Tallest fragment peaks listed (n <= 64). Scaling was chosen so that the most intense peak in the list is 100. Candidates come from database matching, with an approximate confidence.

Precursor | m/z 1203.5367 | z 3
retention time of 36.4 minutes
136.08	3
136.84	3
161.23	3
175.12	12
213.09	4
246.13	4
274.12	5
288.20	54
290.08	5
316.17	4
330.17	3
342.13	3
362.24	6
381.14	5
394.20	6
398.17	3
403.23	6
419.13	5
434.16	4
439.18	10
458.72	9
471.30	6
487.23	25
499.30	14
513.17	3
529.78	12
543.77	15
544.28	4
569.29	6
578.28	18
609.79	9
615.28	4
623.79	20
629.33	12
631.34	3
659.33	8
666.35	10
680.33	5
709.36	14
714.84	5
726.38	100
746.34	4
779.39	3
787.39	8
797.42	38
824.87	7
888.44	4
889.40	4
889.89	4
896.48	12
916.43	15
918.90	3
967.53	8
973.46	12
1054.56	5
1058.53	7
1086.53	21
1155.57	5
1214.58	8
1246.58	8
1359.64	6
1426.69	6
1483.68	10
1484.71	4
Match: (+304.21)-GHC(+57.02)QEGLC(+57.02)IC(+57.02)EEGYQGPDC(+57.02)SAVAPPEDLR (confident, 99%)
Elemental formula: C142[13C]7H231N41[15N]2O53S4 | Mass error: +3.4 ppm | Share of listed intensity explained: 83% | Backbone bonds with an ion: 23 of 28 | Taxon: Mus musculus | Measured neutral mass: 3607.588 Da | Residues the ladder does not order: C10-E11, G13-Q15, P17-D18, P25-E26
Identified fragments:
- 136.08: Imm-Y
- 175.12: y1
- 213.09: int PD
- 246.13: int LC(+57.02)-28
- 274.12: int LC(+57.02)
- 288.20: y2
- 290.08: int C(+57.02)E
- 330.17: b3^2
- 362.24: b1
- 394.20: b4^2
- 398.17: int QGPD
- 403.23: y3
- 419.13: int C(+57.02)EE
- 434.16: int C(+57.02)IC(+57.02)
- 439.18: int PPED
- 458.72: b5^2
- 471.30: a2
- 487.23: b6^2
- 499.30: b2
- 543.77: b7^2
- 615.28: b8-17^2
- 623.79: b8^2
- 629.33: y5
- 631.34: a3
- 659.33: b3
- 680.33: b9^2
- 709.36: y6-17
- 726.38: y6
- 779.39: y7-18
- 787.39: b4
- 797.42: y7
- 824.87: b11^2
- 888.44: a5
- 889.40: b12^2
- 896.48: y8
- 916.43: b5
- 967.53: y9
- 973.46: b6
- 1054.56: y10
- 1086.53: b7
- 1214.58: y11
- 1246.58: b8
- 1359.64: b9
- 1426.69: y13
- 1483.68: y14

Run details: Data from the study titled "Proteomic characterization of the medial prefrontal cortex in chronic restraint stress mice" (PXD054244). The material is from Mus musculus. Recorded for this sample: material: medial prefrontal cortex. The peptides come from proteins digested with trypsin. Instrument for these spectra: Orbitrap Fusion Lumos.